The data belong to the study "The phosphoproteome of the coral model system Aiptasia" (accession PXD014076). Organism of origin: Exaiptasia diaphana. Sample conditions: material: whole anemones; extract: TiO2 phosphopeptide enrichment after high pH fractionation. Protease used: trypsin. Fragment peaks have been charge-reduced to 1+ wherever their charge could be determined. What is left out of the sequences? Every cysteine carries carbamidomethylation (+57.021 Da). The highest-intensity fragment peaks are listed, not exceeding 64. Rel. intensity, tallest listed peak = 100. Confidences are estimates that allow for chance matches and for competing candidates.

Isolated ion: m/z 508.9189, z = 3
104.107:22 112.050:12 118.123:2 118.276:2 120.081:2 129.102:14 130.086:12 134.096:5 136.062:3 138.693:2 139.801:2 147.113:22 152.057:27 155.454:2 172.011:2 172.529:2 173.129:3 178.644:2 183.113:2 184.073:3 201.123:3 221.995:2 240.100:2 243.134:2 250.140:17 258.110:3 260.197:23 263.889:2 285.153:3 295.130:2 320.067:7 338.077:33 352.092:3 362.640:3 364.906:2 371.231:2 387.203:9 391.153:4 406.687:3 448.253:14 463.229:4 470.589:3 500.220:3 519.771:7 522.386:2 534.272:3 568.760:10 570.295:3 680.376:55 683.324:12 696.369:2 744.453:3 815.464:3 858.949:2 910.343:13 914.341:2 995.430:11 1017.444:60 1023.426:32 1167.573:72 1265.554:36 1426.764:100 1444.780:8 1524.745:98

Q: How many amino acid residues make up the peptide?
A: Peptide length = 12 residues.

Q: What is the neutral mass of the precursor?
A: 1523.735 Da, where the mass equals 3 times (m/z − 1.00728).

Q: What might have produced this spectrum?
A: RRADS[Phospho]DELIEIK - high, 99%

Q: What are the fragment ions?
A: y1-H2O+ = 129.102; y1-NH3+ = 130.086; y1+ = 147.113; b4++ = 250.140; y2+ = 260.197; y3-H2O+ = 371.231; b6++ = 391.153; b7-H3PO4++ = 406.687; b8-H3PO4++ = 463.229; b9-H3PO4++ = 519.771; b9++ = 568.760; b6-H3PO4+ = 683.324; y6+ = 744.453; b7+ = 910.343; a8+ = 995.430; b8+ = 1023.426; b10-H3PO4+ = 1167.573; b10+ = 1265.554; precursor+ = 1524.745

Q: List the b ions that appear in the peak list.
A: b4, b6, b7, b8, b9 and b10.